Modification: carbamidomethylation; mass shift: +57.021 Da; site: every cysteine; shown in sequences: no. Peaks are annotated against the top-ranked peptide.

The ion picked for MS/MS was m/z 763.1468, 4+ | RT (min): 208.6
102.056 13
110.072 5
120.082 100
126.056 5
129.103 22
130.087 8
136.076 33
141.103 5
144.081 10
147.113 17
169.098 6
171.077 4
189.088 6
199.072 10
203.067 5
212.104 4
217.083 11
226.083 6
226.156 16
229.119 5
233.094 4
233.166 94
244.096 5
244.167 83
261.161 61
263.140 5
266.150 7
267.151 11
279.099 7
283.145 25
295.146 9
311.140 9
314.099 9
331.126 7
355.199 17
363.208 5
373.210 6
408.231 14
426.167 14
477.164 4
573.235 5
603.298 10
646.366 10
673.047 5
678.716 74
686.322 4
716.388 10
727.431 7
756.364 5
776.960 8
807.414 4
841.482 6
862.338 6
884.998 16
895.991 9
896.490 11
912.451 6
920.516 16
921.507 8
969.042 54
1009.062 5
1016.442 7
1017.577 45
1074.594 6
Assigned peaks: 147.11 -> y1 | 244.17 -> y2 | 373.21 -> y3 | 603.30 -> y5 | 716.39 -> y6 | 727.43 -> y12++ | 776.96 -> y13++ | 841.48 -> y14++ | 885.00 -> y15++ | 920.52 -> y16++ | 969.04 -> y17++ | 646.37 -> y17+++ | 1017.58 -> y18++ | 678.72 -> y18+++ | 1074.59 -> y19++ | 261.16 -> b2 | 408.23 -> b3 | 686.32 -> b5 | 1016.44 -> b8 | 129.10 -> y1-H2O | 130.09 -> y1-NH3 | 226.16 -> y2-H2O | 355.20 -> y3-H2O | 1009.06 -> y18-NH3++ | 233.17 -> a2 | 141.10 -> internal PA-CO | 169.10 -> internal PA | 189.09 -> internal SE-CO | 199.07 -> internal SE-H2O | 203.07 -> internal DS | 212.10 -> internal NP | 217.08 -> internal SE | 226.08 -> internal EN-H2O | 229.12 -> internal EV | 244.10 -> internal EN | 266.15 -> internal PPA | 267.15 -> internal FF-CO | 279.10 -> internal YD | 283.15 -> internal FY-CO | 295.15 -> internal FF | 311.14 -> internal FY | 331.13 -> internal SEN | 426.17 -> internal FYD | 573.24 -> internal FFYD | 102.06 -> imm(E) | 120.08 -> imm(F) | 136.08 -> imm(Y)
Proposed peptides:
1) IFFYDSENPPASEVLRIQNILTEEPK: near certain
Modifications: none
Chemical formula: C139H213N33O44
Calculated monoisotopic mass: 3048.5444 Da
Error: +4.5 ppm
Share of listed intensity explained: 90%
Species: Homo sapiens
Neutral mass: 3048.558 Da

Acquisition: Species sampled: Homo sapiens. The sample: method: Q Exactive, LC-MS/MS. Digestion of the proteins employed trypsin. Fragmentation: HCD.